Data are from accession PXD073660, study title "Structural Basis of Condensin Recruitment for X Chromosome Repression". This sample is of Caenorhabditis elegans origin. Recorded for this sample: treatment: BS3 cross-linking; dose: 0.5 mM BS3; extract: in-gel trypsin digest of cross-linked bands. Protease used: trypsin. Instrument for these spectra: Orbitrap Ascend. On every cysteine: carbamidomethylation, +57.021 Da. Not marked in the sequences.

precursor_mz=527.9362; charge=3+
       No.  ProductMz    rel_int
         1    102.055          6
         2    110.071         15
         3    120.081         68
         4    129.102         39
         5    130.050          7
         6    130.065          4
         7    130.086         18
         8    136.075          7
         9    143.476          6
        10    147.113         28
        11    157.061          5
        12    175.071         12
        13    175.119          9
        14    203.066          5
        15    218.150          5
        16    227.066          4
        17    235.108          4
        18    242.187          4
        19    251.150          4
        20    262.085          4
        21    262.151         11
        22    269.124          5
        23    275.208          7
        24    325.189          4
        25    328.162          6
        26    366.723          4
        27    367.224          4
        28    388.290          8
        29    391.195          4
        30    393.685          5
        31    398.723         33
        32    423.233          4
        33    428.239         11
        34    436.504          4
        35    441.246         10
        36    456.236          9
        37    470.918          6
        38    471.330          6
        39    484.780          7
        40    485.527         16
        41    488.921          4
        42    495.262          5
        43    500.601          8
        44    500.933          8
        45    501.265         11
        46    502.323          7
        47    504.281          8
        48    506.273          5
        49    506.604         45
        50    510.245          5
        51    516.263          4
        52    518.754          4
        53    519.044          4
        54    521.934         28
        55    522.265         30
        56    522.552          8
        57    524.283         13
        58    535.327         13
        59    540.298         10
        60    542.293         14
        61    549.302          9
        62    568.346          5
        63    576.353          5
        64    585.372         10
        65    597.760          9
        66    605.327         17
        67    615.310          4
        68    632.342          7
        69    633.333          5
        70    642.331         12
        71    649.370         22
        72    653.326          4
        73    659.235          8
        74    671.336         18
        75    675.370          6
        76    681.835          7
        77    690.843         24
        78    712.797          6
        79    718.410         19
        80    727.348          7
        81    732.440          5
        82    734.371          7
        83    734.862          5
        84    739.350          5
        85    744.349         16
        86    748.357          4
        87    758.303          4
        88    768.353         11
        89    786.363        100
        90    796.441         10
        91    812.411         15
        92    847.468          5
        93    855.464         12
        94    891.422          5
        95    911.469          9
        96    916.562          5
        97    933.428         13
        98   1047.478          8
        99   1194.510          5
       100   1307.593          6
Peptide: (+42.01)-ERITEDFNM(+15.99)LKK
Est. probability: 80%
Competing matches: something unlisted, 20%
Observed mass: 1580.787 Da
Peak assignments: b6+ 786.36 | Imm-F 120.08 | precursor-CH4SO+++ 506.60 | y1-H2O+ 129.10 | y6++ 398.72 | precursor-NH3+++ 522.27 | precursor-H2O+++ 521.93 | y1+ 147.11 | y5+ 649.37 | y1-NH3+ 130.09 | b5+ 671.34 | b4+ 542.29 | b7+ 933.43 | b4-H2O+ 524.28 | y4+ 535.33 | b6-H2O+ 768.35 | y5-CH4SO+ 585.37 | y6+ 796.44 | b3+ 441.25 | y7++ 456.24 | y7+ 911.47 | b9++ 597.76 | b8+ 1047.48 | y3+ 388.29 | y2+ 275.21 | y5-NH3+ 632.34 | b10+ 1307.59 | Imm-E 102.06 | y4-CH4SO+ 471.33 | y11+++ 470.92 | b2+ 328.16 | y6-CH4SO+ 732.44 | b9+ 1194.51 | y7-CH4SO+ 847.47 | b6++ 393.69 | y5++ 325.19 | b5-H2O+ 653.33 | internal LK 242.19 | y6-CH4SO++ 366.72 | b3-H2O+ 423.23 | internal NM(+15.99) 262.09